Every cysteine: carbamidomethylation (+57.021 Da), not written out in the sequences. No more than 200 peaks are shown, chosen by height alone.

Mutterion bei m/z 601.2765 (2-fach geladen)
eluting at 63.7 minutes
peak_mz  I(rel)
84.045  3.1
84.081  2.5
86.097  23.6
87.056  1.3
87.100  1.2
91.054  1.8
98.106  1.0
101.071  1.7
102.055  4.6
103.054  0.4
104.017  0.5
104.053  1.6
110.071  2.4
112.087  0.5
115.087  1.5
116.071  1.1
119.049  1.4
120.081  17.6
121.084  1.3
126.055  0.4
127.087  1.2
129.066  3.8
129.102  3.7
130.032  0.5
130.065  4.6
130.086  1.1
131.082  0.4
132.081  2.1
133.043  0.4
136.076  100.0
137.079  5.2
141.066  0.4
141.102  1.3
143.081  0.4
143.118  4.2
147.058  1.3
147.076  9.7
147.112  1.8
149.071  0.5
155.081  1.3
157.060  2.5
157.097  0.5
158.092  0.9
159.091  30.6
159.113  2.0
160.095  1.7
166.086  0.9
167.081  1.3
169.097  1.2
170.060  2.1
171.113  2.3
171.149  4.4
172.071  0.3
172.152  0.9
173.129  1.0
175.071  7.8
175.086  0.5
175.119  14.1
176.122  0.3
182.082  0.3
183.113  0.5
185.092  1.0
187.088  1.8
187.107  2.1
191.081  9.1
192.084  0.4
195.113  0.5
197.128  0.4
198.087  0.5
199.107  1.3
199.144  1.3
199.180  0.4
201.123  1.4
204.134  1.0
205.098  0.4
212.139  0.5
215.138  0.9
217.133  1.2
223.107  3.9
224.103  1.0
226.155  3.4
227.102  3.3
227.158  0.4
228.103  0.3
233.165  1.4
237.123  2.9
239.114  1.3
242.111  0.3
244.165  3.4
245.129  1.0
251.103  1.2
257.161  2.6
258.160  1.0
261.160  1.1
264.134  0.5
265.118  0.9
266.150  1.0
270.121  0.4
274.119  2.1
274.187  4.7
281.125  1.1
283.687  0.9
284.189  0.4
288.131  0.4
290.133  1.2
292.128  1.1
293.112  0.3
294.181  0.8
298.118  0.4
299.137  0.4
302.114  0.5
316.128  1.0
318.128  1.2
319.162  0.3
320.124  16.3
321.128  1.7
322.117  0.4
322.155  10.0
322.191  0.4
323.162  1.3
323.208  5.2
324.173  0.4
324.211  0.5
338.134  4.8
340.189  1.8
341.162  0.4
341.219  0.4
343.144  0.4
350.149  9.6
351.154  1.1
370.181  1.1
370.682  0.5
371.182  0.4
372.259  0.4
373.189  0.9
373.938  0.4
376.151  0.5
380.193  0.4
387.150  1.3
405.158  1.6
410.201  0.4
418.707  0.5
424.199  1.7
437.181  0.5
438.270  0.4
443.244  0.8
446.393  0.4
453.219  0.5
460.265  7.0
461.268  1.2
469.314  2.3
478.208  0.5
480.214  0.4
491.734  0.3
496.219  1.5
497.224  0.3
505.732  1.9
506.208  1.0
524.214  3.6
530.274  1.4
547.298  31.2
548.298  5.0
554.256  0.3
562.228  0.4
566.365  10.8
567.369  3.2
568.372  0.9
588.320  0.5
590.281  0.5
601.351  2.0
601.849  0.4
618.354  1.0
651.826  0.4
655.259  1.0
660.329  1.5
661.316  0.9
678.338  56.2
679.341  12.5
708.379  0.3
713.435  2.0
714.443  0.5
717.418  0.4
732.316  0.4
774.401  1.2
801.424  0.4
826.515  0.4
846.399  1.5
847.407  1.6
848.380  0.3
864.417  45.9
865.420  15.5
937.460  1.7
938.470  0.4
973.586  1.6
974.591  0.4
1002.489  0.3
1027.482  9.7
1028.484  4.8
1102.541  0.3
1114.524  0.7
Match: SSYWMSWVR
Est. probability: 0.99
Also possible: none found
Formula: C56H76N14O14S; Precursor mass error: -0.1 ppm; Matched intensity: 67%; Backbone bonds with an ion: 7 of 8; Organism: Homo sapiens; Measured neutral mass: 1200.538 Da
Fragment matches: 104.05 Imm-M, 112.09 Imm-R-NH3, 136.08 Imm-Y, 137.08 Imm-Y iso1, 147.08 a2, 157.06 b2-H2O, 158.09 y1-NH3, 159.09 Imm-W, 160.10 Imm-W iso1, 175.07 b2, 175.12 y1, 176.12 y1 iso1, 223.11 int. SY-CO, 251.10 int. SY, 257.16 y2-NH3, 274.12 int. SW, 274.19 y2, 290.13 int. WM-CO, 318.13 int. WM, 320.12 b3-H2O, 321.13 b3-H2O iso1, 322.16 int. YW-CO, 338.13 b3, 350.15 int. YW, 351.15 int. YW iso1, 373.19 int. SWV, 387.15 int. WMS-H2O, 405.16 int. WMS, 424.20 y6-NH3(2+), 437.18 int. SYW, 443.24 y3-NH3, 460.27 y3, 461.27 y3 iso1, 496.22 a4, 497.22 a4 iso1, 505.73 y7-NH3(2+), 524.21 b4, 530.27 y4-NH3, 547.30 y4, 548.30 y4 iso1, 655.26 b5, 660.33 y5-H2O, 661.32 y5-NH3, 678.34 y5, 679.34 y5 iso1, 846.40 y6-H2O, 847.41 y6-H2O iso1, 864.42 y6, 865.42 y6 iso1, 1027.48 y7, 1028.48 y7 iso1

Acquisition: The sample was sourced from Homo sapiens. Sample details: material: serum antibodies; clinical group: pemphigus; extract: desmoglein affinity column unbound fraction; method: LC-MS/MS, Q Exactive Plus. Method used for fragmentation: HCD.